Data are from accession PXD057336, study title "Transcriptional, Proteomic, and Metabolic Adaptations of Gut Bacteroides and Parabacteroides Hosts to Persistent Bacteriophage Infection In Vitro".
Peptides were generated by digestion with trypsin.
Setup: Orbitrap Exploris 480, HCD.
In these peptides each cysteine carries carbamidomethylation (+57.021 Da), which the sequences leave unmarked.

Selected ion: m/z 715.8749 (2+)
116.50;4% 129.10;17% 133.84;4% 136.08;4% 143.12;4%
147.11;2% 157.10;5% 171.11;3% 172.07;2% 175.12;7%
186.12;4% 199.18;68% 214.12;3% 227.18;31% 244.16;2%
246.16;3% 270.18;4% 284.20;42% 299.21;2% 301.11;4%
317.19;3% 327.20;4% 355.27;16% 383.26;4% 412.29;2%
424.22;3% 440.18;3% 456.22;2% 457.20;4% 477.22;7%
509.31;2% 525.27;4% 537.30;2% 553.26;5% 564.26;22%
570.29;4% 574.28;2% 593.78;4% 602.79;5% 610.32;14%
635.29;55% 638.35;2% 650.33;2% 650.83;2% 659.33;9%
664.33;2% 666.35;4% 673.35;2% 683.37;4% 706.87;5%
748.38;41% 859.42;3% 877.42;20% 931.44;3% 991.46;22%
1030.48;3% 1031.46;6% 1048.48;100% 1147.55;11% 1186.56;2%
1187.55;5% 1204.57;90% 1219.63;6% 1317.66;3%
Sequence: IIGVGNEIASCAAR (confident)
Molecular formula: C59H103N19O20S; Calculated monoisotopic mass: 1429.7347 Da; Bonds covered: 13 of 13; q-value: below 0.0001; Neutral mass: 1429.735 Da; Order taken from the database: none
Assignments: 129.10 internal GV-CO, 143.12 internal IG-CO, 157.10 internal GV, 171.11 internal IG, 172.07 internal GN, 175.12 y1, 199.18 a2, 214.12 internal GVG, 227.18 b2, 246.16 y2, 270.18 internal IGV, 284.20 b3, 301.11 internal GNE, 317.19 y3, 327.20 internal IGVG, 355.27 a4, 383.26 b4, 477.22 y4, 537.30 b6-NH3, 564.26 y5, 574.28 y11^2, 593.78 y12-H2O^2, 602.79 y12^2, 635.29 y6, 650.33 y13-H2O^2, 650.83 y13-H2O^2 iso1, 659.33 y13^2, 666.35 b7-NH3, 683.37 b7, 706.87 prec-H2O^2, 748.38 y7, 859.42 y8-H2O, 877.42 y8, 991.46 y9, 1030.48 y10-H2O, 1031.46 y10-NH3, 1048.48 y10, 1147.55 y11, 1186.56 y12-H2O, 1187.55 y12-NH3, 1204.57 y12, 1317.66 y13